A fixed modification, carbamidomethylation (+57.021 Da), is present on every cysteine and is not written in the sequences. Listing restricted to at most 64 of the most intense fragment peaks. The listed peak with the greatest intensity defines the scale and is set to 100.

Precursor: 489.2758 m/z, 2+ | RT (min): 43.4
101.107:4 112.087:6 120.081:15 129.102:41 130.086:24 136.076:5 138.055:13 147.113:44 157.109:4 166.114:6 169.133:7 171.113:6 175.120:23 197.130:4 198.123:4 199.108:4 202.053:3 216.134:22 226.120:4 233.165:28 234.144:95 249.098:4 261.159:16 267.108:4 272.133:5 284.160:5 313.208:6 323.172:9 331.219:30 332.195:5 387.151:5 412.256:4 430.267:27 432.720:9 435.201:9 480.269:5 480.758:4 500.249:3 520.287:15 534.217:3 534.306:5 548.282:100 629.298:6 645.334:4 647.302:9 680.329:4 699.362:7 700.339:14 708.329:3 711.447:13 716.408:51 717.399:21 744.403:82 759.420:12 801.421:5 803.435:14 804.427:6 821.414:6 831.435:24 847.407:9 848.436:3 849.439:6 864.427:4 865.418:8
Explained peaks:
m/z 548.28: b4
m/z 234.14: y2
m/z 744.40: b6
m/z 716.41: a6
m/z 147.11: y1
m/z 129.10: y1-H2O
m/z 430.27: y4
m/z 130.09: y1-NH3
m/z 831.44: b7
m/z 216.13: y2-H2O
m/z 520.29: a4
m/z 803.44: y7-H2O
m/z 323.17: b5^2
m/z 435.20: b3
m/z 169.13: internal-PV-CO
m/z 112.09: imm R-NH3
m/z 272.13: b2
m/z 480.27: p-H2O^2
m/z 284.16: internal-PVS
m/z 136.08: imm Y
m/z 101.11: imm K
m/z 480.76: p-NH3^2
m/z 412.26: y4-H2O
m/z 197.13: internal-PV
m/z 645.33: b5
Candidate: RDYIPVSK (prob. 0.99)
Intensity explained: 64%; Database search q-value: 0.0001; Order not shown by the fragments: R1-D2

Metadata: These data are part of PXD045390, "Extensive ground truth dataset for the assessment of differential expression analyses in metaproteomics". Enzyme: trypsin. Instrument: Orbitrap Exploris 480, HCD.